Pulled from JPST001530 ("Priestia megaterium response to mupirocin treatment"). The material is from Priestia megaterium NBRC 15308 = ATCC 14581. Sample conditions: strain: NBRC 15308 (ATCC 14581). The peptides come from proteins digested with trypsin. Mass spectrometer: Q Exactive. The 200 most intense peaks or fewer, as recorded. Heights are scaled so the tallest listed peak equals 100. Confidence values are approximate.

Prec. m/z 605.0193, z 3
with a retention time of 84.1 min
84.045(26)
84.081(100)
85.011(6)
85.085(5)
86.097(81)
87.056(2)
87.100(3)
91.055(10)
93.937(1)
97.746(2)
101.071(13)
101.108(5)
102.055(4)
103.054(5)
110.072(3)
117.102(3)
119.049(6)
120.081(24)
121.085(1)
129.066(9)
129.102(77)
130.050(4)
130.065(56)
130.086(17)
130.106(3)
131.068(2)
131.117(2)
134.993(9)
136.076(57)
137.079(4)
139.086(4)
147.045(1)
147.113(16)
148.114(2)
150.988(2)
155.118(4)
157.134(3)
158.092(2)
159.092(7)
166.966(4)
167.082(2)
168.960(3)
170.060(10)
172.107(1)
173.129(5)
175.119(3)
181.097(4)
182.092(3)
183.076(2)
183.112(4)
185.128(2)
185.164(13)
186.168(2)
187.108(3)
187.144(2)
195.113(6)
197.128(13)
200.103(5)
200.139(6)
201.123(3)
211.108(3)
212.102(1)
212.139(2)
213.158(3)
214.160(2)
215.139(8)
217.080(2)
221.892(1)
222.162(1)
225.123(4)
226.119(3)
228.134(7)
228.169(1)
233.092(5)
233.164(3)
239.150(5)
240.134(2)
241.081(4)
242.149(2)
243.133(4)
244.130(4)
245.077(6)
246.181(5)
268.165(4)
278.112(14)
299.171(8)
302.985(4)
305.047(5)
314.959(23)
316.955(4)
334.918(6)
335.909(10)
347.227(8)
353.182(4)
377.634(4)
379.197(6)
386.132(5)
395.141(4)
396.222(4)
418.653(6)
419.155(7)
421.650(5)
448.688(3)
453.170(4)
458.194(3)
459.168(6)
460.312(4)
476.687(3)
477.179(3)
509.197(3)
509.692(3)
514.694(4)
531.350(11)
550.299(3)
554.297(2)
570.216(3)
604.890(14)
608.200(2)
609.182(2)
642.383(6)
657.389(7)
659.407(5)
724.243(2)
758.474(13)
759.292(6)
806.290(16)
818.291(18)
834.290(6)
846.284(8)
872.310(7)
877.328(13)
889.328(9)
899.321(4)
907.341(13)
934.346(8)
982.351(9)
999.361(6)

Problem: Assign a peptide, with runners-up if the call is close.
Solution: AKKDELQEIVQALTVK (0.99)

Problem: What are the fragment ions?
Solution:
  84.045 imm. E-H2O
  84.081 imm. K-NH3
  85.085 imm. K-NH3 13C
  86.097 imm. L/I
  87.100 imm. L/I 13C
  101.071 imm. Q
  101.108 imm. K
  102.055 imm. E
  129.102 y1-H2O
  130.086 y1-NH3
  147.113 y1
  148.114 y1 13C
  183.112 b2-NH3
  200.139 b2
  228.169 y2-H2O
  246.181 y2
  347.227 y3
  460.312 y4
  531.350 y5
  554.297 b5-H2O
  642.383 y6-NH3
  659.407 y6
  758.474 y7

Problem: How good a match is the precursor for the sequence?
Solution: Since the calculated m/z is 605.0192, the error works out to +0.2 ppm.

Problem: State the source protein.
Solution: Chaperone protein DnaK (dnaK, P05646), residues 556 to 571.

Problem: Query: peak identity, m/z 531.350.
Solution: The signal at m/z 531.350 is annotated y5: the last 5 residues (ALTVK), charge 1+.

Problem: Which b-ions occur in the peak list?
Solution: b2.